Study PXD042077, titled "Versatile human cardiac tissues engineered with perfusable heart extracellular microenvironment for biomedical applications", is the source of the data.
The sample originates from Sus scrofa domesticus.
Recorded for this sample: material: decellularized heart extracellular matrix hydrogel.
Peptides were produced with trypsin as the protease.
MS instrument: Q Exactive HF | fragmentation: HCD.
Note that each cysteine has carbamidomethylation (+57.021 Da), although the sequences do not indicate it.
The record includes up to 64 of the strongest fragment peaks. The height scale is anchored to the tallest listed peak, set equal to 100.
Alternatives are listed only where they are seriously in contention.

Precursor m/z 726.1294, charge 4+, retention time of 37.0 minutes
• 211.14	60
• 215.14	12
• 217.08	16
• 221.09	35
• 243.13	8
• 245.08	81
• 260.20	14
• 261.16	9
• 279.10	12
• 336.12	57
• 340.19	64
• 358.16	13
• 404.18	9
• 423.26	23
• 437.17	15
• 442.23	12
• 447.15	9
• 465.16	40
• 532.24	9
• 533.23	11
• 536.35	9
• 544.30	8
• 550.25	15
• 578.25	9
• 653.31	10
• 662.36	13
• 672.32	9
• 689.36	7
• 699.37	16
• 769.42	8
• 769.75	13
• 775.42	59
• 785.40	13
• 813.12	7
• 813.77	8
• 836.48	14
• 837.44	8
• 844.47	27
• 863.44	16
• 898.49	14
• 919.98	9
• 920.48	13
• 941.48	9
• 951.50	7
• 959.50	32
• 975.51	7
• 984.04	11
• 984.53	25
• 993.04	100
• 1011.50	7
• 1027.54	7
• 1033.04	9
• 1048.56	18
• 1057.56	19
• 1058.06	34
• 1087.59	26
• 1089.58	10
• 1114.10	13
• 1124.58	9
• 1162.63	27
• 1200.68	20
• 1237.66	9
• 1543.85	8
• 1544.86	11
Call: GYDEIPLEPTDKTEILKDGNHLYLK
Assignment confidence: firm, 99%
Modified residues: none; Calculated mass: 2900.4808 Da; Mass error: +2.7 ppm; Explained intensity: 82%; Bond coverage: 16 of 24; Observed mass: 2900.488 Da; Order not fixed by the main ion series: G1-Y2, P9-D11, T13-I15, G19-H21, L24-K25
Explained peaks:
993.04 → y17(2+)
245.08 → internal DE
340.19 → internal EIP
211.14 → internal IP
775.42 → y20(3+)
336.12 → b3
465.16 → b4
221.09 → b2
1058.06 → y18(2+) iso1
959.50 → y8
1162.63 → y20(2+)
844.47 → y7
1087.59 → y9
984.53 → y17-NH3(2+)
423.26 → y3
1200.68 → y10
1057.56 → y18(2+)
1048.56 → y18-H2O(2+)
217.08 → internal TD
550.25 → a5
437.17 → a4
260.20 → y2
836.48 → y14(2+)
358.16 → internal DEI
1114.10 → y19(2+)
662.36 → y17(3+)
279.10 → internal YD
442.23 → internal PTDK
215.14 → internal EI-CO
984.04 → y17-H2O(2+)
1544.86 → y13 iso1
653.31 → internal PLEPTD
672.32 → internal PTDKTE
941.48 → y8-H2O
447.15 → b4-H2O
578.25 → b5
536.35 → y4
1543.85 → y13
544.30 → y9(2+)
243.13 → internal EI
813.12 → y21(3+)